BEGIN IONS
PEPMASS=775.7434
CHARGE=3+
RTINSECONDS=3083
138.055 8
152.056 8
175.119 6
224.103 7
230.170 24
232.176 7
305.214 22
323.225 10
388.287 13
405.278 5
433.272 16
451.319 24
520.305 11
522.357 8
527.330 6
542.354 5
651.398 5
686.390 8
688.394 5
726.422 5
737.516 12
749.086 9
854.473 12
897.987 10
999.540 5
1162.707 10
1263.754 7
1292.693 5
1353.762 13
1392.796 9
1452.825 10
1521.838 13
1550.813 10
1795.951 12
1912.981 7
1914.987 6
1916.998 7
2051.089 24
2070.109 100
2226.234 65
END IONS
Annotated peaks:
y1	451.319
intact tag	305.214
b1	433.272
y10-H3PO4^2	854.473
b2	520.305
y7-H2O	1452.825
y11-H3PO4^2	897.987
y2	522.357
a1	405.278
y3	651.398
y4^2	542.354
b4	688.394
Best match: [+304.2071]-QSPAS[+79.9663]EEEK[+304.2071]EAK[+304.2071]
Assignment confidence: 0.99
Formula: C78[13C]21H165N18[15N]6O36P
Error: +0.0 ppm
Bond coverage: 7 of 11
Taxon: Mus musculus
Residues whose order the peaks leave open: P3-A4, S5-E8

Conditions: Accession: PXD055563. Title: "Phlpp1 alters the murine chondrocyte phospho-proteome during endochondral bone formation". The sample was prepared from Mus musculus. Recorded for this sample: material: chondrocytes; extract: phosphopeptide enriched (Fe-NTA); fraction: 04. Protein cleavage by trypsin. Mass spectrometer used: Orbitrap Fusion Lumos.